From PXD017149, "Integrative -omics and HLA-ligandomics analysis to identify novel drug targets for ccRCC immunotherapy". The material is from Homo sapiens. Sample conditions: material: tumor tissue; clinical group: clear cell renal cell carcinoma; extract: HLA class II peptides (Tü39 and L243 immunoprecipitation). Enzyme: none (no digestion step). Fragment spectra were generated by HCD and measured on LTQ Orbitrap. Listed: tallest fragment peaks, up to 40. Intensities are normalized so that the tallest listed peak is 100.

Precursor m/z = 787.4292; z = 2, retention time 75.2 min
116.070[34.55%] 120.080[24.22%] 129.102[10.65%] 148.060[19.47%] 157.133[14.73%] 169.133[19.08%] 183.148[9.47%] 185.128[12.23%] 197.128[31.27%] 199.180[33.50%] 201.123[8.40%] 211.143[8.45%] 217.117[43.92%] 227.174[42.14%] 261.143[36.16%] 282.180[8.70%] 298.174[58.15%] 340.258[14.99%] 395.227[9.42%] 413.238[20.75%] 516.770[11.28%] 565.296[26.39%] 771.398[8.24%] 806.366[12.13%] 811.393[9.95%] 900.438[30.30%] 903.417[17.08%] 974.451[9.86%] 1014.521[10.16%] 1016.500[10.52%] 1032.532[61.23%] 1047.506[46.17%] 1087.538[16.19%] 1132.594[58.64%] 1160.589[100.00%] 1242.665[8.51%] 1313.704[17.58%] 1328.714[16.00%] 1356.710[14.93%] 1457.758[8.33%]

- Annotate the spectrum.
  148.060: y(1) +E; 261.143: y(2) +L; 227.174: b(2) +IL; 340.258: b(3) +L; 1032.532: b(9); 516.770: b(9)^2; 565.296: b(10)^2 +P; 1242.665: b(11) +L; 1313.704: b(12) +A; 1014.521: b(9)-18; 199.180: a(2); 282.180: internal-PLA

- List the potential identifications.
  {"ILLYKGDNDPLALE": "firm, 99%"}
Apparently also in the isolation window: RAELATEEFLPVTP, 2+, precursor 786.92. Ions: 116.070: y(1); 217.117: y(2); 413.238: y(4); 771.398: b(7); 900.438: b(8); 1047.506: b(9); 1160.589: b(10); 1356.710: b(12); 1457.758: b(13)